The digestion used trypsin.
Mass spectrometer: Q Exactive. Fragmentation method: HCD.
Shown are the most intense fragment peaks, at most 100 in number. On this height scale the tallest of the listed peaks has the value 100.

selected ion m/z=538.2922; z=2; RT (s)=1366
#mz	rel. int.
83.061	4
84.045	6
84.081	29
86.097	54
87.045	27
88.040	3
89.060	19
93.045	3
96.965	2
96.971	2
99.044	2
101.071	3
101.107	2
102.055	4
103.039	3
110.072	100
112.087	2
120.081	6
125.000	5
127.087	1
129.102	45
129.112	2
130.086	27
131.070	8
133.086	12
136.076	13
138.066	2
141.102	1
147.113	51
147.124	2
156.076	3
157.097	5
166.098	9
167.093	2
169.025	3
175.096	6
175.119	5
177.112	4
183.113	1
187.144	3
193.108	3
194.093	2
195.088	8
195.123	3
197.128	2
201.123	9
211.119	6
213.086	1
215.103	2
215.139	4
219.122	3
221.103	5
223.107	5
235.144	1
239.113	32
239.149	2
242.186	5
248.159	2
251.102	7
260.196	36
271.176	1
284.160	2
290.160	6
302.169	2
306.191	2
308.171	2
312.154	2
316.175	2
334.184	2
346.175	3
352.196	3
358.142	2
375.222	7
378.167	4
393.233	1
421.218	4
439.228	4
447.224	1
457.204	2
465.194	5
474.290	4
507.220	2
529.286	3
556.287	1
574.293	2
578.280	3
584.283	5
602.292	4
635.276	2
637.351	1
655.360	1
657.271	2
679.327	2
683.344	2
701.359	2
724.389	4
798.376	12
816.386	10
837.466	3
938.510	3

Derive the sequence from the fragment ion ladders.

For the precursor at m/z 538.2922 in charge state 2+, the neutral mass is 1074.570 Da.

Beginning at water plus a proton (19.018), read the y ions from the C-terminus:
y1 147.113: +128.095 = K
y2 260.196: +113.083 = L/I
y3 375.222: +115.026 = D
y4 474.290: +99.068 = V
y5 637.351: +163.061 = Y
y6 724.389: +87.038 = S
y7 837.466: +113.077 = L/I
y8 938.510: +101.044 = T
The whole peptide (MH+) lies 137.07 above the last y ion, matching H

b ladder from the N-terminus, baseline proton = 1.007:
b2 239.113: +238.106 = a gap that fits H + T (order open)
b3 352.196: +113.083 = L/I
b4 439.228: +87.032 = S
b5 602.292: +163.064 = Y
b6 701.359: +99.067 = V
b7 816.386: +115.027 = D
Taking water and the last b ion from MH+ leaves 241.18 = a gap that fits K + L/I (order open)

Match: HTLSYVDIK, calculated mass 1074.571 Da. The masses do not tell L from I, so that choice is not read from the ladders.

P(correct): 99%
Peaks accounted for: 110.072 Imm-H, 86.097 Imm-L/I, 147.113 y1, 129.102 y1-18, 260.196 y2, 239.113 b2, 84.081 Imm-K-17, 130.086 y1-17, 136.076 Imm-Y, 798.376 b7-18, 816.386 b7, 201.123 LS internal, 375.222 y3, 251.102 SY internal, 211.119 a2, 584.283 b5-18, 465.194 SYVD internal, 242.186 y2-18, 223.107 SY-28 internal, 221.103 b2-18, 602.292 b5, 378.167 YVD internal, 215.139 TL internal, 439.228 b4, 474.290 y4, 724.389 y6, 421.218 b4-18, 88.040 Imm-D, 187.144 TL-28 internal, 352.196 b3, 837.466 y7, 529.286 p-18^2+, 938.510 y8, 683.344 b6-18, 284.160 TLS-18 internal, 701.359 b6, 302.169 TLS internal, 574.293 a5, 215.103 VD internal, 101.107 Imm-K, 334.184 b3-18, 197.128 TL-18 internal, 183.113 LS-18 internal, 637.351 y5